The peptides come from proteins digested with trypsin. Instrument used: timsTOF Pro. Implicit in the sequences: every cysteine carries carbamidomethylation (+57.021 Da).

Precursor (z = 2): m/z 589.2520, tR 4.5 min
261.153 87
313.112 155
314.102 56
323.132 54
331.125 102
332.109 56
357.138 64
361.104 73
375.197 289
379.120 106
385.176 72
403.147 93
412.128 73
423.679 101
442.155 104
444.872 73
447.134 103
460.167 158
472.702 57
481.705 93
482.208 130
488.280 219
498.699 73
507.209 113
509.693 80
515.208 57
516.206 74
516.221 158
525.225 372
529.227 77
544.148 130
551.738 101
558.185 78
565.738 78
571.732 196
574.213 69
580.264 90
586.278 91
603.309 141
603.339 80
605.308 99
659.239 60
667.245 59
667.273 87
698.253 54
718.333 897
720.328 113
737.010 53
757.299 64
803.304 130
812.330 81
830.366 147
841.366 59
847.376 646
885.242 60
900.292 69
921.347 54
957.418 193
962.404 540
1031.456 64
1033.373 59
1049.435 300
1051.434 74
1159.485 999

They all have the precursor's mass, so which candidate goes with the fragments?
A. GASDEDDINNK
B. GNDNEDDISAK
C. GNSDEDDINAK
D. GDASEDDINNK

A.

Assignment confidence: 0.99
Annotated peaks: 718.333 y6, 847.376 y7, 962.404 y8, 525.225 y9^2, 1049.435 y9, 375.197 y3, 488.280 y4, 460.167 b5, 516.221 y9-H2O^2, 313.112 b4-H2O, 603.309 y5, 803.304 b8, 442.155 b5-H2O, 447.134 int(SDED), 331.125 b4, 551.738 y10-H2O^2, 403.147 int(ASDE), 481.705 y8^2, 586.278 y5-NH3, 261.153 y2, 472.702 y8-H2O^2, 332.109 int(SDE)